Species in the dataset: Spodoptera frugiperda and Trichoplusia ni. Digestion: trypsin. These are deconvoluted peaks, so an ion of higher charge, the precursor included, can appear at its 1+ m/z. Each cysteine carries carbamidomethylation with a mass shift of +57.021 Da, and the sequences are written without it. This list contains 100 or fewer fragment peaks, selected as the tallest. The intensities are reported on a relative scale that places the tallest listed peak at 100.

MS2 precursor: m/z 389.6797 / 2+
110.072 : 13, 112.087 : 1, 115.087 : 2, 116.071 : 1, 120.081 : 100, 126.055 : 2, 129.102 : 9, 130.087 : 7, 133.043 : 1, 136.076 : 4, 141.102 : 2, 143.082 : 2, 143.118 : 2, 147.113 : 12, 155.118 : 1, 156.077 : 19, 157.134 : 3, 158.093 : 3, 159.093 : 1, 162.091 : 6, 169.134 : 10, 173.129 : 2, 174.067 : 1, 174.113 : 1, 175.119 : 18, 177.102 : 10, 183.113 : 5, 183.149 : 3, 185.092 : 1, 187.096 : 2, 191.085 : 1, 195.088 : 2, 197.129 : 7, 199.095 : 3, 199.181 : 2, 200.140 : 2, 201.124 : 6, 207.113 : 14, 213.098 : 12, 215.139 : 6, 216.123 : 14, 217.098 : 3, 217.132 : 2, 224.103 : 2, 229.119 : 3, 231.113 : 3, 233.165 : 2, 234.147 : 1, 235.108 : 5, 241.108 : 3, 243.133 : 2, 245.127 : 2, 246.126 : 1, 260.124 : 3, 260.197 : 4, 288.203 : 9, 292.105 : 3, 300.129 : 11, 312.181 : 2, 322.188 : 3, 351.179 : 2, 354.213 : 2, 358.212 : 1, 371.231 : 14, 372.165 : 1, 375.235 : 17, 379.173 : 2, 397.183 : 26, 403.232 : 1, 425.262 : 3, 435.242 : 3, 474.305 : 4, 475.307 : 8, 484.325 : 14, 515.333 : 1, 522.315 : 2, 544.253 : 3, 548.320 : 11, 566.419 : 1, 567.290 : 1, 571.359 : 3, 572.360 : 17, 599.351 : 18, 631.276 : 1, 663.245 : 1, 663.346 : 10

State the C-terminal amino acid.
Histidine, H.

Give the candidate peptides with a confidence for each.
FSFPSGH (confidence 99%)

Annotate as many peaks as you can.
110.072 (imm H), 120.081 (imm F), 156.077 (y1), 195.088 (y2-H2O), 199.095 (y4^2+), 207.113 (a2), 213.098 (y2), 217.098 (b2-H2O), 235.108 (b2), 300.129 (y3), 379.173 (y4-H2O), 397.183 (y4), 544.253 (y5)

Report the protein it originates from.
Polyisoprenoid diphosphate/phosphate phosphohydrolase PLPP6 isoform X1 (LOC118262791, A0A9R0CV93, Spodoptera frugiperda), residues 156 to 162; number of other genes with the same peptide: 1.

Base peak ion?
The identity of the m/z 120.081 peak is imm F: the immonium ion of phenylalanine.